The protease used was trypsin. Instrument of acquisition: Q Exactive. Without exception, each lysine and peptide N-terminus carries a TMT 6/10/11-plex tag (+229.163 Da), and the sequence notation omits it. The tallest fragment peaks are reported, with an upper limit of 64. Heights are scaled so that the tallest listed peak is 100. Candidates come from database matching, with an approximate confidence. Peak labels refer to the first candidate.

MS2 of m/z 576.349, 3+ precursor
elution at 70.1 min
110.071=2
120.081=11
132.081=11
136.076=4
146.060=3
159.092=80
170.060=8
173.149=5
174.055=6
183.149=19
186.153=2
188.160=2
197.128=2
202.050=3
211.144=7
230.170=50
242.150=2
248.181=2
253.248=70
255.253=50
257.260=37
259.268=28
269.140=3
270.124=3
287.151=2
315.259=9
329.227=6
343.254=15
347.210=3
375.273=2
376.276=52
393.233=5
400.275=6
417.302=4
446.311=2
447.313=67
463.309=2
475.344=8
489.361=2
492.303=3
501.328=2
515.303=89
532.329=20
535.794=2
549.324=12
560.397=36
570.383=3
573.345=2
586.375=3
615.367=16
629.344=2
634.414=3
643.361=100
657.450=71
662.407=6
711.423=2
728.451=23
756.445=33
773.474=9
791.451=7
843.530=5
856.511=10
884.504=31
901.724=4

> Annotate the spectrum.
ion	m/z
y1	376.276
y2	447.313
y3	560.397
y4	657.450
y4^2+	329.227
y5	843.530
b1	343.254
b2	400.275
b3	515.303
b4	643.361
b5	756.445
b6	884.504
a1	315.259
a4	615.367
a5	728.451
a6	856.511
PL-CO internal	183.149
PL internal	211.144
QI internal	242.150
imm(W)	159.092
intact tag	230.170

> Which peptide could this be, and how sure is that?
  IGDQIQWPLAK 99%

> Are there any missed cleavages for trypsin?
Count: 0.

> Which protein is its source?
Senescence domain-containing protein (KIW84_073925, A0A9D4VPY0, Pisum sativum), residues 126 to 136.